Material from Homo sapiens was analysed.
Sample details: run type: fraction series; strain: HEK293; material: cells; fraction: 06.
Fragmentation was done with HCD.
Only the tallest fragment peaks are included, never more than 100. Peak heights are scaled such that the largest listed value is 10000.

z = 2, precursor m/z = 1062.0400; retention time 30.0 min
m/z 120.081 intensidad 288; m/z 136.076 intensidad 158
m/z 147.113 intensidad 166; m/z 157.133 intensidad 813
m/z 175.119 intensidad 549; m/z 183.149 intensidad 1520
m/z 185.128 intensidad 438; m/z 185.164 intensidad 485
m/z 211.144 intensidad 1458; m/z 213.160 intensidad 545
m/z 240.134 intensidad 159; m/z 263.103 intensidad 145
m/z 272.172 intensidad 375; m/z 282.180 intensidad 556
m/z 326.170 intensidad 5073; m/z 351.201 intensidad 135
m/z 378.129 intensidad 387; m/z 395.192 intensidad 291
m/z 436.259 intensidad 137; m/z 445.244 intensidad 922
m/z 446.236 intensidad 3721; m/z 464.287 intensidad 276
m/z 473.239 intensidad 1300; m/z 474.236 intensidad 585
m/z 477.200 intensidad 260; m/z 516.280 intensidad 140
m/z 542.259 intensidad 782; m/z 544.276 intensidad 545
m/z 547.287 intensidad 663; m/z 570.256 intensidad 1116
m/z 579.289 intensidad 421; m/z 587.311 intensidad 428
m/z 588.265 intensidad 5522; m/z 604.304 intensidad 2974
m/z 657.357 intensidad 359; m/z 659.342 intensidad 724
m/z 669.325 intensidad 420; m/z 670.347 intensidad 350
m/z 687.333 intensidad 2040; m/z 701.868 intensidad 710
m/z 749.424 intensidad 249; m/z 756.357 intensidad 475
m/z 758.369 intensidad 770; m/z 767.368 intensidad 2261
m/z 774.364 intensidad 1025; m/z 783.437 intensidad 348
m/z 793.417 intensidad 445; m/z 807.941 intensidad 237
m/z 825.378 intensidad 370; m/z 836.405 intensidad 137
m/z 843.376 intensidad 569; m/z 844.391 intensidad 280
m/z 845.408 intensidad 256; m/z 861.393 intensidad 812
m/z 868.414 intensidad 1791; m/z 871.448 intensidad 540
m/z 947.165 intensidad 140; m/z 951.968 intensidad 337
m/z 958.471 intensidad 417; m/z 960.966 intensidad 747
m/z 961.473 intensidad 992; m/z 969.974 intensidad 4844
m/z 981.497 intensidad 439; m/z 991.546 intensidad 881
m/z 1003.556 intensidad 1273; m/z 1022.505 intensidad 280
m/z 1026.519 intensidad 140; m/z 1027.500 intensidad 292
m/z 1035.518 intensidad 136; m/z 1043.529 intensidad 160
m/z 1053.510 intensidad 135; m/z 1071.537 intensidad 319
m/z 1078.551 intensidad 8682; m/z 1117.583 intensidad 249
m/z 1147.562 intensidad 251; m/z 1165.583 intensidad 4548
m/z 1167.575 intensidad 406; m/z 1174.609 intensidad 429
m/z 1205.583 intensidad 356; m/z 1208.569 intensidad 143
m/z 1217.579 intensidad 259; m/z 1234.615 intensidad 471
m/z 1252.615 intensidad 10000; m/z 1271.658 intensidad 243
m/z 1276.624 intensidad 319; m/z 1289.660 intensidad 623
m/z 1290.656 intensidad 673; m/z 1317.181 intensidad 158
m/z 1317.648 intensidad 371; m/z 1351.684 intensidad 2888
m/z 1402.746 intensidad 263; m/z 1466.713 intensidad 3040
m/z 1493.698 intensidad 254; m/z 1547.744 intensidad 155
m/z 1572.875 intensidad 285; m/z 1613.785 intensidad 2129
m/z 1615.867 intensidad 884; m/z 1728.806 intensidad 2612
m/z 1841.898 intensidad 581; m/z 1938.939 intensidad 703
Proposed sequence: AIPLDFDVSSPLTYGTPSSR
Estimated probability: 0.99
Runners-up: none
Precursor mass error: +3.4 ppm
Bonds covered: 17 of 19
Protein match: DNA replication licensing factor MCM4 (MCM4, P33991)
Location: 79-98
Taxon: Homo sapiens
Order not fixed by the main ion series: P17-S19
Fragment matches:
mz,ion
1252.62,y12
1078.55,y10
588.27,int(PLDFD)
326.17,int(PLD)
969.97,y18(2+)
1165.58,y11
446.24,y4
1466.71,y14
604.30,y6
1351.68,y13
1728.81,y16
767.37,y7
1613.79,y15
687.33,int(PLDFDV)
868.41,y8
183.15,int(IP-CO)
211.14,int(IP)
473.24,int(PLDF)
961.47,y18-H2O(2+) M+1
157.13,a2
960.97,y18-H2O(2+)
1938.94,y18
547.29,y5
1841.90,y17
282.18,b3
175.12,y1
871.45,b8
1234.62,y12-H2O
981.50,y9
185.13,b2
378.13,int(DFD)
657.36,b6
1027.50,b10-H2O
120.08,imm F
477.20,int(DFDV)
136.08,imm Y
263.10,int(DF)
1026.52,y19(2+)